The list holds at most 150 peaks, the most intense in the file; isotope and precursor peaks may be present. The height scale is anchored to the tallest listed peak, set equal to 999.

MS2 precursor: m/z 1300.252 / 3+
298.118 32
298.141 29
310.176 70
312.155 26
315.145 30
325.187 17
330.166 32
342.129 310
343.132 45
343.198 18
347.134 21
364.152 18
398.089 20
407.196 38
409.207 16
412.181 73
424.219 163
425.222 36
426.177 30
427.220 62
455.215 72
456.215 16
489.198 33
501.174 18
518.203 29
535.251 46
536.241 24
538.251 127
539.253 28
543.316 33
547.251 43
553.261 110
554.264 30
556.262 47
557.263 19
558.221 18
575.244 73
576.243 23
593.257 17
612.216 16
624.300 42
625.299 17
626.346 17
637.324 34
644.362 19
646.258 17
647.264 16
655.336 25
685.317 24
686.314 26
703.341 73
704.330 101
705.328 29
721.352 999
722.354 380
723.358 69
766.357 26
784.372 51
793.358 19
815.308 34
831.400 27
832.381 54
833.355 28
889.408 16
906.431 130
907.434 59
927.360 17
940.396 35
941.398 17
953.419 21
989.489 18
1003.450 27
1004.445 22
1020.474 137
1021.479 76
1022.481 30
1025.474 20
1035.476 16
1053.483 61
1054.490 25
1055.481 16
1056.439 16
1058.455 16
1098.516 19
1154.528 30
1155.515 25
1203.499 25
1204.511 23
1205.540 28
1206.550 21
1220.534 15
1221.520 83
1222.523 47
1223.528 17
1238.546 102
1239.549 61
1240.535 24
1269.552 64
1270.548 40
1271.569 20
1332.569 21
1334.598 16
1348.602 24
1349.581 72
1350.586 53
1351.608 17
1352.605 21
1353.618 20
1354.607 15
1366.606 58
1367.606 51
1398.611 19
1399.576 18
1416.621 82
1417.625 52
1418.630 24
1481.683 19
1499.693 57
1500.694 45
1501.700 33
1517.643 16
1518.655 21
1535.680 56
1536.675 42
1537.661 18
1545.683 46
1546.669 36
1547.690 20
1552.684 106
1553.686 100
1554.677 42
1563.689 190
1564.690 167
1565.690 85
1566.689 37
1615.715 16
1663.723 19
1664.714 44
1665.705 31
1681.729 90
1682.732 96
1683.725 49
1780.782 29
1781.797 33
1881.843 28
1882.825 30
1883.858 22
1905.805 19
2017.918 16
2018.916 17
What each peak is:
310.176: y2
424.219: y3
553.261: y4
624.300: y5
721.352: y6
906.431: y8
1020.474: y9
1238.546: y10
1366.606: y11
1552.684: y12
1681.729: y13
1780.782: y14
1881.843: y15
343.198: b3
543.316: b5
644.362: b6
793.358: b7
940.396: b8
1053.483: b9
1154.528: b10
1269.552: b11
1416.621: b12
1563.689: b13
407.196: y3-17
535.251: y4-18
536.241: y4-17
703.341: y6-18
704.330: y6-17
831.400: y7-18
832.381: y7-17
889.408: y8-17
1003.450: y9-17
1220.534: y10-18
1221.520: y10-17
1348.602: y11-18
1349.581: y11-17
1663.723: y13-18
1883.858: y31-17^2
325.187: b3-18
626.346: b6-18
1035.476: b9-18
1398.611: b12-18
1499.693: b13-64
1545.683: b13-18
298.141: internal-PAE
312.155: internal-ITD-18
315.145: internal-WQ
330.166: internal-ITD
342.129: internal-PED
347.134: internal-QW(diox)
364.152: internal-TDF
398.089: internal-TC(mmts)M(ox)
412.181: internal-PAEN
455.215: internal-PEDI
489.198: internal-FPED
518.203: internal-QW(diox)NG
556.262: internal-PEDIT
575.244: internal-PAENY
343.132: internal-PED isotope
425.222: y3 isotope
456.215: internal-PEDI isotope
554.264: y4 isotope
557.263: internal-PEDIT isotope
576.243: internal-PAENY isotope
625.299: y5 isotope
705.328: y6-17 isotope
722.354: y6 isotope
723.358: y6 2nd isotope
907.434: y8 isotope
941.398: b8 isotope
1004.445: y9-17 isotope
1021.479: y9 isotope
1022.481: y9 2nd isotope
1054.490: b9 isotope
1222.523: y10-17 isotope
1223.528: y10-17 2nd isotope
1239.549: y10 isotope
1270.548: b11 isotope
1350.586: y11-17 isotope
1367.606: y11 isotope
1417.625: b12 isotope
1418.630: b12 2nd isotope
1500.694: b13-64 isotope
1501.700: b13-64 2nd isotope
1553.686: y12 isotope
1554.677: y12 2nd isotope
1564.690: b13 isotope
1565.690: b13 2nd isotope
1566.689: b13 3rd isotope
1682.732: y13 isotope
1683.725: y13 2nd isotope
1781.797: y14 isotope
Rank 1: DKVSLTC(mmts)M(ox)ITDFFPEDITVEWQW(diox)NGQPAENYK (0.90)
Chemical formula: C173H252N40O57S3
Bonds covered: 23 of 31
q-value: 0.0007
Precursor neutral mass: 3897.734 Da

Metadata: The sample was taken from Homo sapiens. Experimental condition: strain: HEK293T; material: cells (anti-FLAG immunoprecipitate); treatment: empty vector control; time: 48 h after transfection; extract: glycine eluate, trypsin digest. Peptides were produced with trypsin as the protease. The instrument was Q Exactive, and the fragmentation method was HCD.